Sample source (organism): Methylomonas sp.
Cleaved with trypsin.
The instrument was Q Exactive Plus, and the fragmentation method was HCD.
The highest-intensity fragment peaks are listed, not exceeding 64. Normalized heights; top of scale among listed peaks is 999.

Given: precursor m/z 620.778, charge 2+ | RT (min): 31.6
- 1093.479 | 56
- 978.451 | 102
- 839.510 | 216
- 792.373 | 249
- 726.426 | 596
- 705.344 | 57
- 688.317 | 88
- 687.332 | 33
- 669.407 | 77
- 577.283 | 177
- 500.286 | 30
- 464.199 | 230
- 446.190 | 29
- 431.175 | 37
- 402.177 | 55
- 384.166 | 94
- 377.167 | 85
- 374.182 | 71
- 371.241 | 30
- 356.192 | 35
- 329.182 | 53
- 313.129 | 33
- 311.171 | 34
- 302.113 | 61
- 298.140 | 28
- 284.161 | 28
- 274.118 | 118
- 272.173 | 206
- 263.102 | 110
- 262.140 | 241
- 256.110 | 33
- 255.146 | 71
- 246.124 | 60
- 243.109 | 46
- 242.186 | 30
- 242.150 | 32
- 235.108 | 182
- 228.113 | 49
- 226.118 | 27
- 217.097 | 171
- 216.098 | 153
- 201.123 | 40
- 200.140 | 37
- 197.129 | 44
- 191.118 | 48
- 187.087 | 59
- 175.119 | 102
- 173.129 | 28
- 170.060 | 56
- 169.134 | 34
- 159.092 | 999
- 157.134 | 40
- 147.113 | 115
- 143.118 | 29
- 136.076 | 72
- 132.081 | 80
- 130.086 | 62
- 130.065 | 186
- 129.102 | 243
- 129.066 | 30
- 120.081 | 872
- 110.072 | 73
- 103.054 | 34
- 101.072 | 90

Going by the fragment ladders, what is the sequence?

The neutral mass is 1239.541 Da for the 2+ precursor at m/z 620.778.

Here is the y series, read from the C-terminus and starting from water plus a proton (19.018):
y1 147.113: +128.095 = K
y2 262.140: +115.027 = D
y3 377.167: +115.027 = D
y4 464.199: +87.032 = S
y5 577.283: +113.084 = L/I
y6 705.344: +128.061 = Q
y7 792.373: +87.029 = S
y8 978.451: +186.078 = W
y9 1093.479: +115.028 = D
From: last y ion; to: whole peptide (MH+); difference: 147.07 = F

The sequence assigned to this spectrum is FDWSQLSDDK, and its computed mass is 1239.541 Da. These steps cannot tell L from I.

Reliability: almost certain, 99%
Fragment ions:
Imm-Q	101.072
Imm-F	120.081
y1-H2O	129.102
y1-NH3	130.086
y1	147.113
Imm-W	159.092
internal-LS-CO	173.129
internal-LS	201.123
a2	235.108
internal-QL	242.150
internal-WS-CO	246.124
internal-WS-H2O	256.110
y2	262.140
b2	263.102
internal-WS	274.118
internal-DW	302.113
internal-SQL-H2O	311.171
internal-SQL	329.182
y3	377.167
b3-H2O	431.175
y4-H2O	446.190
y4	464.199
y5	577.283
y6-H2O	687.332
y6-NH3	688.317
y6	705.344
y7	792.373
y8	978.451
y9	1093.479
Probably co-isolated: AGSWIGGQLVPR, charge 2, m/z 620.84; its peaks: b2 129.066, y1 175.119, b3 216.098, y2 272.173, y3 371.241, b4 402.177, y6 669.407, y7 726.426, y8 839.510